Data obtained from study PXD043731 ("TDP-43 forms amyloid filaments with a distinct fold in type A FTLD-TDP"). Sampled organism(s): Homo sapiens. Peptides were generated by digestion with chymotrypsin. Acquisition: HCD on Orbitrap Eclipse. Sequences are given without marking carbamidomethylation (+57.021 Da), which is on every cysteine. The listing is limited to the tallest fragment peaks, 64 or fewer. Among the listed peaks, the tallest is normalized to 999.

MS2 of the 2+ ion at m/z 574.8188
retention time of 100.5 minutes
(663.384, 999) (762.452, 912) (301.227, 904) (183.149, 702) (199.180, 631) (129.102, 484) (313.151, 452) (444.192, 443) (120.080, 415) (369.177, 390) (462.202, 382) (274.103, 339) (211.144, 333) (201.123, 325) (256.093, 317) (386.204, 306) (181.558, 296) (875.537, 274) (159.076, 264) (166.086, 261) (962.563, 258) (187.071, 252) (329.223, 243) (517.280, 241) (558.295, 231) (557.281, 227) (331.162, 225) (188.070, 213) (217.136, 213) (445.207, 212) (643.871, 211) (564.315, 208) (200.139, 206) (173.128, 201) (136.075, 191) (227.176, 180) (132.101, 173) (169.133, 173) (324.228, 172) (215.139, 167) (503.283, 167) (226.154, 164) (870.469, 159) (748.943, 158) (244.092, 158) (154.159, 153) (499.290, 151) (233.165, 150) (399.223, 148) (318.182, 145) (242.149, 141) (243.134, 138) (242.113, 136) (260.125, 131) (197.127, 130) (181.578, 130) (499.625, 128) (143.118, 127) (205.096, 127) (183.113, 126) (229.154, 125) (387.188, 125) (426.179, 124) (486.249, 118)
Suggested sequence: DASLVVERIF
Est. probability: 99%
Close rivals: none close
Mods: none
Molecular formula: C52H85N13O16
Precursor error: -0.6 ppm
Cleavages seen: 7 of 9
Protein match: Nuclear pore complex protein Nup155 (NUP155, O75694)
Organism: Homo sapiens
Observed mass: 1147.623 Da
Fragment matches:
120.080 imm. F
159.076 a2
166.086 y1
187.071 b2
256.093 b3-H2O
274.103 b3
369.177 b4-H2O
387.188 b4
564.315 y4
663.384 y5
762.452 y6
870.469 b8
875.537 y7
962.563 y8